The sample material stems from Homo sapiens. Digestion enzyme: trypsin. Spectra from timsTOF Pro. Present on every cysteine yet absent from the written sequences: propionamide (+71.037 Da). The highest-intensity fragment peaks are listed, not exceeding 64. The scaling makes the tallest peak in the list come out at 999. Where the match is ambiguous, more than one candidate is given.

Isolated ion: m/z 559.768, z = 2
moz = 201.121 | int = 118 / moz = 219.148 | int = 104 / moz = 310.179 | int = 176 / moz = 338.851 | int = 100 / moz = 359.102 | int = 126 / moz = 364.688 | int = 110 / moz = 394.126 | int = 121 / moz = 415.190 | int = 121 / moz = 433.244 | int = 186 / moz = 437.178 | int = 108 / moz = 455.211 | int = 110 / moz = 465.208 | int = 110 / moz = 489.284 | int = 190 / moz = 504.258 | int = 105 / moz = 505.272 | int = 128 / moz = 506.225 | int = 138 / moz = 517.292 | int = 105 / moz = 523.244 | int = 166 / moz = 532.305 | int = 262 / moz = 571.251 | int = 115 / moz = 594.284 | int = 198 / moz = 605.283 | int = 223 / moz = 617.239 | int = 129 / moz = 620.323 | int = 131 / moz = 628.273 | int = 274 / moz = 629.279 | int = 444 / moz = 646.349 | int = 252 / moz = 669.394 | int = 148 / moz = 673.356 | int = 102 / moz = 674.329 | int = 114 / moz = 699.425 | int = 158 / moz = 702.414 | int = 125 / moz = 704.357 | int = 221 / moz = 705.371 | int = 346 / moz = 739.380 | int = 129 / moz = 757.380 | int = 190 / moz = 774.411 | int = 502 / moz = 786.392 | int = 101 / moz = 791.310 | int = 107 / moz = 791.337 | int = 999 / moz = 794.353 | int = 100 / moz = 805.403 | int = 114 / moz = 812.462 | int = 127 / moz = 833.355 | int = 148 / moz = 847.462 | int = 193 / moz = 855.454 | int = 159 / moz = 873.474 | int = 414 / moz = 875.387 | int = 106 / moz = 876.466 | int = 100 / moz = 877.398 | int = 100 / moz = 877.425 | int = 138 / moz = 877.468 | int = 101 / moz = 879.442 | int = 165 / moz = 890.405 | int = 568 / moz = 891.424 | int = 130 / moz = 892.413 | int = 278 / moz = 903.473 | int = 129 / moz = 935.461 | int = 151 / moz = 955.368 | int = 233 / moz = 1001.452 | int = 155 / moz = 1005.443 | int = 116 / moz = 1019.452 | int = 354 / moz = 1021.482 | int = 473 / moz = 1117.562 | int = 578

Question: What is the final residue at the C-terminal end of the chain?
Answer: Lysine, i.e. K.

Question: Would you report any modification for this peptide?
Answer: Negative.

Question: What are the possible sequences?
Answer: VEVYGCSYK [99%]

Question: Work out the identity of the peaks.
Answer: y2 310.179, y4 571.251, y5 628.273, y6 791.337, y7 890.405, y8 1019.452, a2 201.121